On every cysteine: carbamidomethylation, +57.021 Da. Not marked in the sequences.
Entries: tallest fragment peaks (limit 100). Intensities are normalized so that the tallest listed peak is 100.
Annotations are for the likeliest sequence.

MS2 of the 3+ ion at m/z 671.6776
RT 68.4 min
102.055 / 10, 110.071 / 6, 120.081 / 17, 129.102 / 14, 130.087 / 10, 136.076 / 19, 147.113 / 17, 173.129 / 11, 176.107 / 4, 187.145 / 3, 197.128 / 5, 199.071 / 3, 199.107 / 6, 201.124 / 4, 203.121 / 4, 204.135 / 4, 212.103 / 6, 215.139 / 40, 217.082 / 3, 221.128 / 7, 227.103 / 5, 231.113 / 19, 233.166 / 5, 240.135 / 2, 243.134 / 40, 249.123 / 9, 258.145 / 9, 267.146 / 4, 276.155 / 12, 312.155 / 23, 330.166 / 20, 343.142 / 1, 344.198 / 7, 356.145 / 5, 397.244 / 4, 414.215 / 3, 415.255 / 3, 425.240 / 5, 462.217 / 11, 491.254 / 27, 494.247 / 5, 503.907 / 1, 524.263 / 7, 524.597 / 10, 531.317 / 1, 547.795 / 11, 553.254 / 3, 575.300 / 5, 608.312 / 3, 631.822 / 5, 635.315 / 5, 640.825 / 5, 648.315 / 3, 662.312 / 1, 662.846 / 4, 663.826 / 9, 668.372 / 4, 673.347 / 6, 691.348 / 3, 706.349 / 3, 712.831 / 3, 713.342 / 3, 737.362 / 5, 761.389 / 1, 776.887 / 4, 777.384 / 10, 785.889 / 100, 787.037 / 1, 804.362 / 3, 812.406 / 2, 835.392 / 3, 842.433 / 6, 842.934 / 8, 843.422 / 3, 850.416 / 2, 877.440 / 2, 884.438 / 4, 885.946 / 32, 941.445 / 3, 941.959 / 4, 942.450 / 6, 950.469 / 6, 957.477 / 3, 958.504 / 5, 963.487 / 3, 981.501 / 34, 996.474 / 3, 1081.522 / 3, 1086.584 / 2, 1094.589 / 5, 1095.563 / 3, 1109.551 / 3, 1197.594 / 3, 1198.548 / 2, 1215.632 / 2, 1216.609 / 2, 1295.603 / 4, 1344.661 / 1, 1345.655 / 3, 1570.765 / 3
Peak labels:
147.113: y1
276.155: y2
462.217: y4
575.300: y5
1086.584: y9
1215.632: y10
608.312: y10²⁺
1344.661: y11
737.362: y12²⁺
1570.765: y13
785.889: y13²⁺
842.433: y14²⁺
885.946: y15²⁺
950.469: y16²⁺
243.134: b2
330.166: b3
129.102: y1-H2O
130.087: y1-NH3
258.145: y2-H2O
663.826: y11-H2O²⁺
776.887: y13-H2O²⁺
777.384: y13-NH3²⁺
877.440: y15-NH3²⁺
941.959: y16-NH3²⁺
312.155: b3-H2O
425.240: b4-H2O
215.139: a2
173.129: internal SL-CO
199.071: internal ES-H2O
199.107: internal PE-CO
201.124: internal SL
217.082: internal ES
227.103: internal PE
356.145: internal PEE
102.055: imm. E
842.934: y14²⁺ isotope
Match: LESLPEEEQQRVLGEEK (99%)
Monoisotopic mass: 2012.0062 Da; Mass error: +2.4 ppm; Intensity explained: 56%; Bond coverage: 12 of 16

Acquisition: Biological source: Homo sapiens. The sample: method: Q Exactive, LC-MS/MS. How were the ions fragmented? By HCD.